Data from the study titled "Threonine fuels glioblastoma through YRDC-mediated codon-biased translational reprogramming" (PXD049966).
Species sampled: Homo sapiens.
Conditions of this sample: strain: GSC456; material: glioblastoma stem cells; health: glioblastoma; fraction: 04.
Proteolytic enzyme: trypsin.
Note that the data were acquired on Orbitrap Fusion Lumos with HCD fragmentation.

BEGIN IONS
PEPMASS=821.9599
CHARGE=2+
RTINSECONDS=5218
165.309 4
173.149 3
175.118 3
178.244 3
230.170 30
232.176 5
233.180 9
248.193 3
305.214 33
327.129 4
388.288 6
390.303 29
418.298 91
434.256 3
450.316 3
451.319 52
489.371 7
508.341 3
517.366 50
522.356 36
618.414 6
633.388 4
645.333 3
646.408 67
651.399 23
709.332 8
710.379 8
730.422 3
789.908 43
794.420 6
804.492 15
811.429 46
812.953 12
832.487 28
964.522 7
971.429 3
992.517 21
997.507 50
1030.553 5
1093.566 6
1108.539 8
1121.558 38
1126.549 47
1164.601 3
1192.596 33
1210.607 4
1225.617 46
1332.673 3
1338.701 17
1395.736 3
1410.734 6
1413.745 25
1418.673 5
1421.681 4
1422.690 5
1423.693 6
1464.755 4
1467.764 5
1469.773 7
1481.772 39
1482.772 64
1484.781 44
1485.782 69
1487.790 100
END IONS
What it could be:
1. [TMTpro]-LVEWC[Carbamidomethyl]EAK[TMTpro], firm
Chemical formula: C62[13C]14H121N13[15N]4O20S; Monoisotopic mass: 1641.9046 Da; Mass error: +0.4 ppm; Protein: Rap1 GTPase-GDP dissociation stimulator 1 (RAP1GDS1, P52306); Position in protein: 450-457; Species: Homo sapiens; Order not fixed by the main ion series: none
Assignments: 451.319 [y1], 522.356 [y2], 651.399 [y3], 811.429 [y4], 997.507 [y5], 1126.549 [y6], 1225.617 [y7], 418.298 [b1], 517.366 [b2], 646.408 [b3], 832.487 [b4], 992.517 [b5], 1121.558 [b6], 1192.596 [b7], 633.388 [y3-H2O], 1108.539 [y6-H2O], 390.303 [a1], 489.371 [a2], 618.414 [a3], 804.492 [a4], 964.522 [a5], 1093.566 [a6], 1164.601 [a7], 812.953 [parent-H2O^2+], 305.214 [tag ion]